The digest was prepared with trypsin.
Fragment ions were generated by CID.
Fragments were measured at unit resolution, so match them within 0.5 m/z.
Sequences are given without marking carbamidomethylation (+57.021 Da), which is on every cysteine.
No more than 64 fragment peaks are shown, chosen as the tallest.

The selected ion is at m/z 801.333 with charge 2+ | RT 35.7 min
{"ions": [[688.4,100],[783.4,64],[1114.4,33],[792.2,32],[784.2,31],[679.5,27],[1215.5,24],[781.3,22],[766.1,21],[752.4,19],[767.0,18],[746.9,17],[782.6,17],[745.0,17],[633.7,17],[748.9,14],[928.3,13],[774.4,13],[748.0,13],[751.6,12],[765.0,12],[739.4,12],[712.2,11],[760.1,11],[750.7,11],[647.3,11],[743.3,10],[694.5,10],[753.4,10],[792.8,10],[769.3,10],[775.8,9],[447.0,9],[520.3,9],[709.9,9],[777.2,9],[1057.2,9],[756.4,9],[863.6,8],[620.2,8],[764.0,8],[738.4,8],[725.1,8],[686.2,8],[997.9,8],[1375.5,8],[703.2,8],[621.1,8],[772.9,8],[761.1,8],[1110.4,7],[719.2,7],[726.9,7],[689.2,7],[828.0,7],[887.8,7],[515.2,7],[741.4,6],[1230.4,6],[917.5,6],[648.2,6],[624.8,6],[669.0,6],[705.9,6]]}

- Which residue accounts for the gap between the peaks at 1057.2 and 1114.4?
  A difference of 57.2 is observed; it matches glycine (G), residue mass 57.0.

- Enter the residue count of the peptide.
  13 residues in total.

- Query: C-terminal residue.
  R, that is, arginine.

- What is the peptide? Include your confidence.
  LICTGEM[Oxidation]CTSEER
Match probability: 99%
Other contenders: -

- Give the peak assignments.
  688.4 y11 2+, 1114.4 y9, 792.2 parent-H2O 2+, 1215.5 y10, 781.3 y6, 745.0 y12 2+, 928.3 y7, 520.3 y4, 1057.2 y8, 1375.5 y11

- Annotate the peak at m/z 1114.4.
  The ion at m/z 1114.4 is y9, corresponding to the last 9 residues (GEMCTSEER), charge 1+.